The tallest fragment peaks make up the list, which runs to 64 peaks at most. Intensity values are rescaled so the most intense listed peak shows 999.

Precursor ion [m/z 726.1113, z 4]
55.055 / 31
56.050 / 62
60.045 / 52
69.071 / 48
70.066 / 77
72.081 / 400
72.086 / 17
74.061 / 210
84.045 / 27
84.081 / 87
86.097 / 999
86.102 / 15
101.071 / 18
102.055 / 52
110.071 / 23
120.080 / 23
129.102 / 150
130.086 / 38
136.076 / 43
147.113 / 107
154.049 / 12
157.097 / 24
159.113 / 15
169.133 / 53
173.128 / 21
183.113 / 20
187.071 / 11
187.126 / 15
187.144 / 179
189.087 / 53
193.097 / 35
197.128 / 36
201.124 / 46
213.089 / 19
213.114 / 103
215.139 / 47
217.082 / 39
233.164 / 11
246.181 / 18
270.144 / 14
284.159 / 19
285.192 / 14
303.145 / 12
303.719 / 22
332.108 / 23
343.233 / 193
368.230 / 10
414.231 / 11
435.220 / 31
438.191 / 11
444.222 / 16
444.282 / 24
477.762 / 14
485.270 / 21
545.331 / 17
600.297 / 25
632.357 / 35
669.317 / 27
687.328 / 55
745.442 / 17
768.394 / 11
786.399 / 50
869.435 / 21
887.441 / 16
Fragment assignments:
y1 147.11
y1 2+ 74.06
y2 246.18
y3 343.23
y4 444.28
y5 545.33
y6 632.36
y7 745.44
b3 285.19
b4 414.23
b5 485.27
b6 600.30
b7 687.33
b8 786.40
b9 887.44
b9 2+ 444.22
y1-H2O 129.10
y1-NH3 130.09
b7-H2O 669.32
b8-H2O 768.39
b9-H2O 869.44
b9-H2O 2+ 435.22
int GV 157.10
int PV-CO 169.13
int VT-CO 173.13
int VT-H2O 183.11
int AD 187.07
int TI-CO 187.14
int ST 189.09
int PV 197.13
int VT 201.12
int PD 213.09
int TI 215.14
int SE 217.08
int SED 332.11
imm(S) 60.05
imm(P) 70.07
imm(V) 72.08
imm(E-H2O) 84.05
imm(K-NH3) 84.08
imm(L/I) 86.10
imm(E) 102.06
imm(F) 120.08
imm(Y) 136.08
Best hit: KGVEADSVTISEDYRPDFM[Oxidation]LSTTPVK
Match confidence: secure
PTMs: oxidation on M19; Calculated mass: 2900.4114 Da; Bond coverage: 14 of 25; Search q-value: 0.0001

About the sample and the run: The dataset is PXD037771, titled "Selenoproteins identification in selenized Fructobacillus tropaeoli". Organism: Fructobacillus tropaeoli. Experimental condition: strain: CRL 2034; material: cell-free extract; medium: MRSf; time: 24 h growth; extract: size-exclusion chromatography selenium peak fraction, trypsin digest. Digest: trypsin. Instrument: Q Exactive HF (fragmentation by HCD).